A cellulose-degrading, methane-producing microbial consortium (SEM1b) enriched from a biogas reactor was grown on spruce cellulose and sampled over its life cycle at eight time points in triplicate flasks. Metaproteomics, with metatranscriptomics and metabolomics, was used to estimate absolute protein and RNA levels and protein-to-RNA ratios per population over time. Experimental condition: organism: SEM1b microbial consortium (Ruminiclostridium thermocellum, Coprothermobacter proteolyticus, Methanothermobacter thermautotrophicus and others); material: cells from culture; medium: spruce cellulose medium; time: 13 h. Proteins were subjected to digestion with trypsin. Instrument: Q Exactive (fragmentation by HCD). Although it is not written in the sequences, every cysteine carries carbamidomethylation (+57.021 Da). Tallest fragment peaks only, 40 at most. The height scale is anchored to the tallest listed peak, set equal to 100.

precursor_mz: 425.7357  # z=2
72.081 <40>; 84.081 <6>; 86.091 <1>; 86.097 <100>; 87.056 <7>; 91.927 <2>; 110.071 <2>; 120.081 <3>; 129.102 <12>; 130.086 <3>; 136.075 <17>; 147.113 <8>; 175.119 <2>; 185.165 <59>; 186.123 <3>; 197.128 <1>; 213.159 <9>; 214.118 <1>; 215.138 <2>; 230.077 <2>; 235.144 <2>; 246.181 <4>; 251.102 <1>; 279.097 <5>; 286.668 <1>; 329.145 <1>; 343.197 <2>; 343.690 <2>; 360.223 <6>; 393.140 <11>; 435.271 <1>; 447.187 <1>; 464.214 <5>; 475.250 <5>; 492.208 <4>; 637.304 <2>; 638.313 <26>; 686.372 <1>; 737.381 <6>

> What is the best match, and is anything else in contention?
LVYDNVK
Estimated confidence: 0.99
Not ruled out: none

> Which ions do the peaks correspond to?
147.113 is y1, 246.181 is y2, 360.223 is y3, 475.250 is y4, 638.313 is y5, 737.381 is y6, 213.159 is b2, 129.102 is y1-H2O, 130.086 is y1-NH3, 343.197 is y3-NH3, 185.165 is a2, 186.123 is internal NV-CO, 214.118 is internal NV, 230.077 is internal DN, 251.102 is internal YD-CO, 279.097 is internal YD, 329.145 is internal DNV, 393.140 is internal YDN, 492.208 is internal VYDN, 72.081 is imm V, 84.081 is imm K-NH3, 86.097 is imm L/I, 87.056 is imm N, 136.075 is imm Y

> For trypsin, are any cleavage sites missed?
Missed cleavages: none.

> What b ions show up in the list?
b2.

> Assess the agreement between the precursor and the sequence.
The calculated m/z is 425.7371, so the error is -3.3 ppm.

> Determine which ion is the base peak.
m/z 86.097: imm L/I, the immonium ion of leucine or isoleucine.